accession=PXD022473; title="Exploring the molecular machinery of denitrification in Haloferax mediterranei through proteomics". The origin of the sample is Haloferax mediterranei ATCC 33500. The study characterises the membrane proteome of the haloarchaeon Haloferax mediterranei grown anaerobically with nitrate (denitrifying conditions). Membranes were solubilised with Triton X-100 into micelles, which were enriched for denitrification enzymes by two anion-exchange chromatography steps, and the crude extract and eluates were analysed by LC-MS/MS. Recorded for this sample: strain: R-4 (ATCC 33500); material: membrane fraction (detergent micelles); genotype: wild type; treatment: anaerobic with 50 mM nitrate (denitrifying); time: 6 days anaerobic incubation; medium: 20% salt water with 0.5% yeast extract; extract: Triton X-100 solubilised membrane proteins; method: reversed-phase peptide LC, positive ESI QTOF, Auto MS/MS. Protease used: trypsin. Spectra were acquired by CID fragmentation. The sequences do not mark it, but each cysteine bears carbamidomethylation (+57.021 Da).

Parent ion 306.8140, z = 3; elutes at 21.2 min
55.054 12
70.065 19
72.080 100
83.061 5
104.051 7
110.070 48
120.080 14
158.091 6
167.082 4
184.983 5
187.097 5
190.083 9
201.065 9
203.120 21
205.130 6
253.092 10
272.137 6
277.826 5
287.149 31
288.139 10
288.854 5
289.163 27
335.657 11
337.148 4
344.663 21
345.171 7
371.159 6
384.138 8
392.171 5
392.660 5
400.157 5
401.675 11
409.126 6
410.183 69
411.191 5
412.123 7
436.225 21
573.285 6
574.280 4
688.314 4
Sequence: VMDHFGGR
Probability: 0.99
Mods: none | Theoretical neutral mass: 917.4178 Da | Mass error: +2.6 ppm | Explained intensity: 72% | Cleavages seen: 5 of 7 | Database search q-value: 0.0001 | Organism: Haloferax mediterranei
Matched peaks: {"72.08": "Imm-V", "104.05": "Imm-M", "110.07": "Imm-H", "120.08": "Imm-F", "158.09": "y1-NH3", "203.12": "a2", "253.09": "internal DH", "272.14": "y3-NH3", "287.15": "y5++", "289.16": "y3", "335.66": "y6-H2O++", "344.66": "y6++", "401.68": "y7-NH3++", "410.18": "y7++", "436.23": "y4", "573.29": "y5", "688.31": "y6"}